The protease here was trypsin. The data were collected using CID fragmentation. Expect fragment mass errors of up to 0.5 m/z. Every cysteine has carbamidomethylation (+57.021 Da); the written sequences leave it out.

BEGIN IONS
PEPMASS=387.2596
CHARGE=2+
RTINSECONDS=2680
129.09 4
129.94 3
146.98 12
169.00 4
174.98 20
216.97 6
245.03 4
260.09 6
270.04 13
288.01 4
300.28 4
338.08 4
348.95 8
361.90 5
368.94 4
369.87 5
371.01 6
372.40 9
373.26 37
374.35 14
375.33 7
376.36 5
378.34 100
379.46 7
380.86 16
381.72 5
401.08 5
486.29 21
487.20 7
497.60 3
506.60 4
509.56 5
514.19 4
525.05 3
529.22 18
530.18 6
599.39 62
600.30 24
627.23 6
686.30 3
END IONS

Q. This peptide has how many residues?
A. It has 7 residues.

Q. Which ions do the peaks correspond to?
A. 373.26 y3, 486.29 y4, 599.39 y5, 300.28 y5^2, 174.98 b2, 288.01 b3, 401.08 b4, 514.19 b5, 129.09 y1-H2O, 270.04 b3-H2O, 146.98 a2 or y1, 378.34 precursor-H2O^2, 487.20 y4 isotope, 600.30 y5 isotope

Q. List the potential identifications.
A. SSILIIK
Probability correct: 0.98

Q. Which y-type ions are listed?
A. y3, y4 and y5.

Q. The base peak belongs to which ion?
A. You are looking at precursor-H2O^2 at m/z 378.34, which corresponds to the whole peptide after loss of water.

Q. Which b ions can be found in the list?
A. b2, b3, b4 and b5.

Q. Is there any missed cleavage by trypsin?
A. Zero.